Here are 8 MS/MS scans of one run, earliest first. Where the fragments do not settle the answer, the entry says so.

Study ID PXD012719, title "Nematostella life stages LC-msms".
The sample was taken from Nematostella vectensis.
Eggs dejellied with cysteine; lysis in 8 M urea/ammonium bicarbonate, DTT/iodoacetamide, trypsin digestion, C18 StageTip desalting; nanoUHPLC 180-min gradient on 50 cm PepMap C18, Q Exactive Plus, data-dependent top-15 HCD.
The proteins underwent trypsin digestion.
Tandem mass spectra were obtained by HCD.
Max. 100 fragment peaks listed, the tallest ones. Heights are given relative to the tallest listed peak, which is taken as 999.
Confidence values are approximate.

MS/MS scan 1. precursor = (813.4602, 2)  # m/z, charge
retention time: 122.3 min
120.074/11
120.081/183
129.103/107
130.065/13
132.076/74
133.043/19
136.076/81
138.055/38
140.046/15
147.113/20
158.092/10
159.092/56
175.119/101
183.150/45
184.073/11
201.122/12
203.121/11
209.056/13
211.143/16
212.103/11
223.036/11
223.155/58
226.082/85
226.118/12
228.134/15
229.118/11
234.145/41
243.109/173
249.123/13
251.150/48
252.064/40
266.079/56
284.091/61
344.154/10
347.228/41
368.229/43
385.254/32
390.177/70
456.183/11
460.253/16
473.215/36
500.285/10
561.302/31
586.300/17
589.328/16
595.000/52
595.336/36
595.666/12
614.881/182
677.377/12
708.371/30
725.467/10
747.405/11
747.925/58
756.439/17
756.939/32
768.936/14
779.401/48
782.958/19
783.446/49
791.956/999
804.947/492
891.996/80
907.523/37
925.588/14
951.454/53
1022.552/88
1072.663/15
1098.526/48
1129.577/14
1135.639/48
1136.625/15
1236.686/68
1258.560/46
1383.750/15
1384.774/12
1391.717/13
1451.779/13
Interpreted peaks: imm(F) at 120.081 | y1-NH3 at 158.092 | y1 at 175.119 | b2 at 212.103 | y3-NH3 at 368.229 | y3 at 385.254 | y10(2+) at 614.881 | y6 at 725.467 | y13-NH3(2+) at 747.925 | y13(2+) at 756.439 | precursor-NH3(2+) at 804.947 | y8 at 925.588
Matches:
#1 [+43.0058]-APADRFSLLNLPLR	75%

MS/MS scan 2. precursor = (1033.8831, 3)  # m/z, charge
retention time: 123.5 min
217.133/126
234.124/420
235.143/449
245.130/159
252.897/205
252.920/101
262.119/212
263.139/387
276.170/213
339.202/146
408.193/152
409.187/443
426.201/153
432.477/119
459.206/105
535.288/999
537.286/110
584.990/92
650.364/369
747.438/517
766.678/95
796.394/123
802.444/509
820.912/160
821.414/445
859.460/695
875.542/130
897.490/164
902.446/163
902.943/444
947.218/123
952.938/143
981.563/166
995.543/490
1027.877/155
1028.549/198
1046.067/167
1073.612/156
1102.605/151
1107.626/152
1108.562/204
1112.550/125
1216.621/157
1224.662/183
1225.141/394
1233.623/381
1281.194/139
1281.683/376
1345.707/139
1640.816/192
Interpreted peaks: a2 at 234.124 | b2 at 262.119 | PLQ internal at 339.202 | b3 at 409.187 | EDIT internal at 459.206 | b4 at 537.286 | b5 at 650.364 | y6 at 747.438 | y7 at 875.542 | y16(2+) at 995.543 | y17(2+) at 1046.067 | y18(2+) at 1102.605 | b9 at 1108.562 | y20(2+) at 1224.662 | b21(2+) at 1281.194
Matches:
#1 NFFKLEDITPLQFYTEHVKPLYNIK selected as M+2	90%
Protein's organism: Nematostella vectensis

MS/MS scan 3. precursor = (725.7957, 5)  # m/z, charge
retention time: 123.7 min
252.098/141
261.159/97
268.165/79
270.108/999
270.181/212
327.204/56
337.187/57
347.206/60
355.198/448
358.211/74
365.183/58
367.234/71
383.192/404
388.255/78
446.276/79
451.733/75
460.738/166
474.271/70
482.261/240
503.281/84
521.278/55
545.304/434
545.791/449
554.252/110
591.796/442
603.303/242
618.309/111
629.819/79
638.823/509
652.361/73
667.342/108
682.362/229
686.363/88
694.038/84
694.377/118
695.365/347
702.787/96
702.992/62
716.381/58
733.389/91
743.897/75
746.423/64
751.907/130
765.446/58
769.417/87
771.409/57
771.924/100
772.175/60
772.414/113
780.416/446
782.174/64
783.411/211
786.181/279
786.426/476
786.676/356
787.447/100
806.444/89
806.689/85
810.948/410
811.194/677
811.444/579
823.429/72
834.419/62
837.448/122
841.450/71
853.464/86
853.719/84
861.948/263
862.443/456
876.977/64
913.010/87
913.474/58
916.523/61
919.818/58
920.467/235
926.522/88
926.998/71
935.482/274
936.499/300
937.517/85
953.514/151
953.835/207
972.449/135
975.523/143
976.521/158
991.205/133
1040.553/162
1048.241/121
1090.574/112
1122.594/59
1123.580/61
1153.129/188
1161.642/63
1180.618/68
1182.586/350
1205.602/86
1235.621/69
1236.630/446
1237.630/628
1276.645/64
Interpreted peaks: b3-H2O at 252.098 | IF internal at 261.159 | PGI internal at 268.165 | b3 at 270.108 | GIV internal at 270.181 | GIVG internal at 327.204 | y3 at 347.206 | a4 at 355.198 | PIF internal at 358.211 | b4-H2O at 365.183 | PGIV internal at 367.234 | b4 at 383.192 | y8-H2O(2+) at 451.733 | y8(2+) at 460.738 | b5 at 482.261 | PIFY internal at 521.278 | y5 at 545.304 | y10(2+) at 545.791 | y12-H2O(2+) at 629.819 | y12(2+) at 638.823 | b7 at 652.361 | y6 at 682.362 | y13-H2O(2+) at 686.363 | y19(3+) at 694.038 | y19(3+)+i at 694.377 | y13(2+) at 695.365 | PKPIFY internal at 746.423 | y14(2+) at 751.907 | b8 at 765.446 | y15-H2O(2+) at 771.409 | y15(2+) at 780.416 | y7 at 783.411 | y16(2+) at 861.948 | y16(2+)+i at 862.443 | y25(3+) at 919.818 | y8 at 920.467 | y17(2+) at 935.482 | y27(3+) at 991.205 | y19(2+) at 1040.553 | y10 at 1090.574 | y21(2+) at 1153.129 | b12 at 1205.602 | y12 at 1276.645
Matches:
#1 DPGIVGLLTSDHIPKPIFYGLIADGIHTHPTATR selected as M+2	99%
Protein's organism: Nematostella vectensis

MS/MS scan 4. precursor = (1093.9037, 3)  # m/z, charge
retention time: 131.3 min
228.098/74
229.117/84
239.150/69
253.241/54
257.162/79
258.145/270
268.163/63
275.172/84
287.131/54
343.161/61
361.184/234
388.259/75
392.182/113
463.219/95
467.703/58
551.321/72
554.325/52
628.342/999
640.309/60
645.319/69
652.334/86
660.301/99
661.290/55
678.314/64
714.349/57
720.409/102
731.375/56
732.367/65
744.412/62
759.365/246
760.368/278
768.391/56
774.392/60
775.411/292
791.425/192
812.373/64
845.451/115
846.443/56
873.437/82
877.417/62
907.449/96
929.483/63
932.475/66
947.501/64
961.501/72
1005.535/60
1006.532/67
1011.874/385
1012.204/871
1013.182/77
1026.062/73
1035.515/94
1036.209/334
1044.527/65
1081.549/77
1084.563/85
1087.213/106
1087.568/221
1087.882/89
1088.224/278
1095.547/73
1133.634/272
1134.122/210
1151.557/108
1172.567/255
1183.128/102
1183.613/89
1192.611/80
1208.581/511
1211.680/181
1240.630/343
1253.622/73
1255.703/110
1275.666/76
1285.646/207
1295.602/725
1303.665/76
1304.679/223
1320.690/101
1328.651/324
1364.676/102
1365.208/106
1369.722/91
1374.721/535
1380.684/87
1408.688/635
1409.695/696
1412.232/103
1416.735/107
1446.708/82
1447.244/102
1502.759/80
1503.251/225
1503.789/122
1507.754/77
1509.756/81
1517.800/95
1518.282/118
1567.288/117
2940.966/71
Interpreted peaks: b3-H2O at 228.098 | y2-H2O at 257.162 | y2-NH3 at 258.145 | y2 at 275.172 | b4 at 343.161 | y3 at 388.259 | y4 at 551.321 | b12(2+) at 652.334 | b17-NH3(2+) at 907.449 | y7-H2O at 947.501 | y25(3+) at 1011.874 | y25(3+)+i at 1012.204 | b19-NH3(2+) at 1035.515 | y17-NH3(2+) at 1044.527 | precursor-H2O(3+) at 1087.568 | precursor-NH3(3+) at 1087.882 | precursor-NH3(3+)+i at 1088.224 | y19(2+) at 1183.128 | y9 at 1192.611 | y20(2+) at 1240.630 | a12 at 1275.666 | b12-H2O at 1285.646 | b12 at 1303.665 | y21(2+) at 1304.679 | y10 at 1320.690 | b24(2+) at 1364.676 | y23(2+) at 1412.232 | b13 at 1416.735 | b26(2+) at 1502.759 | b26(2+)+i at 1503.251
Matches:
#1 SSAPLSQKDFLEILTEAQQNLREEYIQK selected as M+1	90%
Protein's organism: Nematostella vectensis

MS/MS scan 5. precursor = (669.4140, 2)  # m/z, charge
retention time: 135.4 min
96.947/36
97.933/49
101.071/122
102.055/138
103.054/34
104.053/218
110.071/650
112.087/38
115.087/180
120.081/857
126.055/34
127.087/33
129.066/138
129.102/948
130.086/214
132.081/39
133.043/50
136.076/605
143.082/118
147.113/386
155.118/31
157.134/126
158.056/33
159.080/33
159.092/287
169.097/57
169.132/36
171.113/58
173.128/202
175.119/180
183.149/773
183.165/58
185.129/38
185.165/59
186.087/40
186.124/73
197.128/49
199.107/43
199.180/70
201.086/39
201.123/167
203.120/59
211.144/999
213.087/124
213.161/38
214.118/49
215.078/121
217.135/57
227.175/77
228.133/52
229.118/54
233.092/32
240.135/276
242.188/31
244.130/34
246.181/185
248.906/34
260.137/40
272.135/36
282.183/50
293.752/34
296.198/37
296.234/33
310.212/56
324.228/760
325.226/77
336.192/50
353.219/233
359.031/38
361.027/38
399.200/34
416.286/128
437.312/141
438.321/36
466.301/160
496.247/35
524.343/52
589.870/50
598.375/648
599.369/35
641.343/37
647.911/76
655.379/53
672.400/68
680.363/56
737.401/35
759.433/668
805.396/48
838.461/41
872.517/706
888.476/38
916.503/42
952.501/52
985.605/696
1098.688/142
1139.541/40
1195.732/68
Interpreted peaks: imm(Q) at 101.071 | a1 at 115.087 | y1-H2O at 129.102 | y1-NH3 at 130.086 | b1 at 143.082 | y1 at 147.113 | b2 at 240.135 | y2 at 246.181 | PLL internal at 324.228 | a3 at 325.226 | b3 at 353.219 | y4 at 416.286 | PLLL internal at 437.312 | b4 at 466.301 | PLLLS internal at 524.343 | y11(2+) at 598.375 | y6-NH3 at 655.379 | y6 at 672.400 | y7 at 759.433 | y8 at 872.517 | y9 at 985.605 | y10 at 1098.688 | y11 at 1195.732
Matches:
#1 [+43.0058]-VPLLLSQQGLVK	90%
Protein's organism: Nematostella vectensis

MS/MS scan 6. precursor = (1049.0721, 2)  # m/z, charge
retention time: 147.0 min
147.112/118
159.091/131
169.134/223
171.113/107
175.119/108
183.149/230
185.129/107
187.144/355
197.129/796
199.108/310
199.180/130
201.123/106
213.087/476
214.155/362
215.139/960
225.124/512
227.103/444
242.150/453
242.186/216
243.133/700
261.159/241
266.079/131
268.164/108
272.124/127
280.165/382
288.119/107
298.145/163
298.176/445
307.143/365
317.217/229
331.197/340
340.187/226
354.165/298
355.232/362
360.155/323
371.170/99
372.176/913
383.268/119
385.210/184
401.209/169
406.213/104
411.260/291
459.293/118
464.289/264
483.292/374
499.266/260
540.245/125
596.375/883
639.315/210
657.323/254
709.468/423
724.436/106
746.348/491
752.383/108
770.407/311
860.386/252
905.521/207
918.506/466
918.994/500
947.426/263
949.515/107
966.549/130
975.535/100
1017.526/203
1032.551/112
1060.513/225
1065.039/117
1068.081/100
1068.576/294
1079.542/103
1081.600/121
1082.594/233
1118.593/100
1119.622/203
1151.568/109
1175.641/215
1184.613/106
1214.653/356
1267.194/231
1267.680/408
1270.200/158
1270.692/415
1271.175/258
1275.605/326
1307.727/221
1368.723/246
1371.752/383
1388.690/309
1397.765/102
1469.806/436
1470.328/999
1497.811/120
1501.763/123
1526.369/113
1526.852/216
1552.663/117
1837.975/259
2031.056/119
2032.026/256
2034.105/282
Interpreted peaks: y1 at 147.112 | a2 at 214.155 | b2 at 242.150 | y2 at 307.143 | b3 at 355.232 | y3 at 406.213 | b4 at 483.292 | b5 at 596.375 | b6 at 709.468 | y6 at 746.348 | y7 at 860.386 | y8 at 947.426 | y9 at 1060.513 | y11 at 1275.605 | y12 at 1388.690 | y13 at 1501.763 | y16-H2O at 1837.975
Matches:
#1 [+57.0215]-AIIQLILSQLSNPDQVC[+57.0215]K	75%

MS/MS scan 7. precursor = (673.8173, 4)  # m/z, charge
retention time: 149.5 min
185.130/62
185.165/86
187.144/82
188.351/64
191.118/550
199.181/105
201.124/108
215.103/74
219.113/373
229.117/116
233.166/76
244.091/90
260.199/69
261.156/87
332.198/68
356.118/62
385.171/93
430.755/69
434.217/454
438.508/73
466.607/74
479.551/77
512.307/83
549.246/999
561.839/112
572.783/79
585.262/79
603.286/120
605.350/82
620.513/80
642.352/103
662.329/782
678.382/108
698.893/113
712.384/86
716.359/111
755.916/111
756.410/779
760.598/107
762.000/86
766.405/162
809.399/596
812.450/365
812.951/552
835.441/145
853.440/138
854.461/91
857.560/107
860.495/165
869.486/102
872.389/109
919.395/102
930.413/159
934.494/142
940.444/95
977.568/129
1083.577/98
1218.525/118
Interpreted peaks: a2 at 191.118 | SI internal at 201.124 | VD internal at 215.103 | b2 at 219.113 | LD internal at 229.117 | b3 at 332.198 | y3 at 434.217 | y4 at 549.246 | b6-H2O at 603.286 | y5 at 662.329 | b7-H2O at 716.359 | y6 at 809.399 | y13(2+) at 872.389 | y7 at 940.444 | y9 at 1218.525
Matches:
#1 AFLDSSIVDSFYKDYMFLDC[+57.0215]VR selected as M+1	90%
Protein's organism: Nematostella vectensis

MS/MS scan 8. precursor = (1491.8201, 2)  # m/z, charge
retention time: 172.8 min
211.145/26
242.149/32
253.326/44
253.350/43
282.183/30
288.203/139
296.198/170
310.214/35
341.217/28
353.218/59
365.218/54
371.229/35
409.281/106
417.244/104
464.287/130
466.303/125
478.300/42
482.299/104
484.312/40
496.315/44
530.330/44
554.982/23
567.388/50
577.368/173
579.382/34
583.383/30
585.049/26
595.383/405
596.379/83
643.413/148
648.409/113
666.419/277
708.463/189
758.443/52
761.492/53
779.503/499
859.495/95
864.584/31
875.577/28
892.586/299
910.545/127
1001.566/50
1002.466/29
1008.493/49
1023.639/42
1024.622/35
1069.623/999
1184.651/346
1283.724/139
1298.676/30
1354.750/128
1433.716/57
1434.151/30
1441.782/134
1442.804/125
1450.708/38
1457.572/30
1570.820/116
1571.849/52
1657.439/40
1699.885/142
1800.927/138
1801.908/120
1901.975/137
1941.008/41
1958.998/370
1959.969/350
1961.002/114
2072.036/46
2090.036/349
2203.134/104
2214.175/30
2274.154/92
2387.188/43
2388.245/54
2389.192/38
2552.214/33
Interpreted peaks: b2 at 211.145 | y2 at 288.203 | PVV internal at 296.198 | b3 at 310.214 | SVIA internal at 371.229 | b4 at 409.281 | y3 at 417.244 | b5-H2O at 478.300 | PVVSV internal at 482.299 | b5 at 496.315 | y4 at 530.330 | a6 at 567.388 | b6-H2O at 577.368 | b6 at 595.383 | y5 at 643.413 | b7 at 708.463 | y6 at 758.443 | b8-H2O at 761.492 | b8 at 779.503 | y7 at 859.495 | b9 at 892.586 | b10 at 1023.639 | y9 at 1069.623 | y10 at 1184.651 | y11 at 1283.724 | y12 at 1354.750 | y13 at 1441.782 | y14 at 1570.820 | y15 at 1699.885 | y16 at 1800.927 | y17 at 1901.975 | y18-H2O at 1941.008 | y18 at 1958.998 | y19-H2O at 2072.036 | y19 at 2090.036 | y20 at 2203.134 | y21 at 2274.154
Matches:
#1 IPVVSVIAIMGTTEESAVDPLTDILELR selected as M+1	90%